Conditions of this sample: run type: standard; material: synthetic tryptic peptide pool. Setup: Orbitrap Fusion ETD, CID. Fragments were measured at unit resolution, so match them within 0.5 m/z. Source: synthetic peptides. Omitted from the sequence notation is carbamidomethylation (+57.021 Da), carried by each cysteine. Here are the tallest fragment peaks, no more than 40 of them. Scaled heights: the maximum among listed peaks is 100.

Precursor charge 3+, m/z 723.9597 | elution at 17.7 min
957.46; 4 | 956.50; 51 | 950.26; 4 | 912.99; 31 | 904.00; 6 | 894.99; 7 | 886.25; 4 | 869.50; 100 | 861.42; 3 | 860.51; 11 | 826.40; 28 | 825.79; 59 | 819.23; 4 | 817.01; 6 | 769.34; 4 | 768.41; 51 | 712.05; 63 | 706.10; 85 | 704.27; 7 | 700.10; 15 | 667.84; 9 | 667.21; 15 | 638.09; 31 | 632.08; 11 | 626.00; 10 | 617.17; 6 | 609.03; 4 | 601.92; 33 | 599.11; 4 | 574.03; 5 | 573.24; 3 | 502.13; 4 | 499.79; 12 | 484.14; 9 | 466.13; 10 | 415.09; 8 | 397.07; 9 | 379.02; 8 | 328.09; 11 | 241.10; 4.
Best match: EESSSDSDMGFHESQQNQK
Match confidence: firm, 99%
Competing matches: none close
Molecular formula: C85H128N26O39S
Precursor error: +0.9 ppm
Intensity explained: 63%
Assignments:
957.46; 4 "?" | 956.50; 51 "y(17)++" | 950.26; 4 "b(9)-H2O+" | 912.99; 31 "y(16)++" | 904.00; 6 "y(16)-H2O++" | 894.99; 7 "?" | 886.25; 4 "?" | 869.50; 100 "y(15)++" | 861.42; 3 "?" | 860.51; 11 "y(15)-H2O++" | 826.40; 28 "?" | 825.79; 59 "y(14)++" | 819.23; 4 "b(8)-H2O+" | 817.01; 6 "y(14)-H2O++" | 769.34; 4 "?" | 768.41; 51 "y(13)++" | 712.05; 63 "?" | 706.10; 85 "?" | 704.27; 7 "b(7)-H2O+" | 700.10; 15 "?" | 667.84; 9 "?" | 667.21; 15 "y(11)++" | 638.09; 31 "y(17)+++" | 632.08; 11 "y(17)-H2O+++" | 626.00; 10 "?" | 617.17; 6 "b(6)-H2O+" | 609.03; 4 "y(16)+++" | 601.92; 33 "y(10)++" | 599.11; 4 "?" | 574.03; 5 "?" | 573.24; 3 "y(9)++" | 502.13; 4 "b(5)-H2O+" | 499.79; 12 "y(8)++" | 484.14; 9 "?" | 466.13; 10 "?" | 415.09; 8 "b(4)-H2O+" | 397.07; 9 "?" | 379.02; 8 "?" | 328.09; 11 "b(3)-H2O+" | 241.10; 4 "b(2)-H2O+".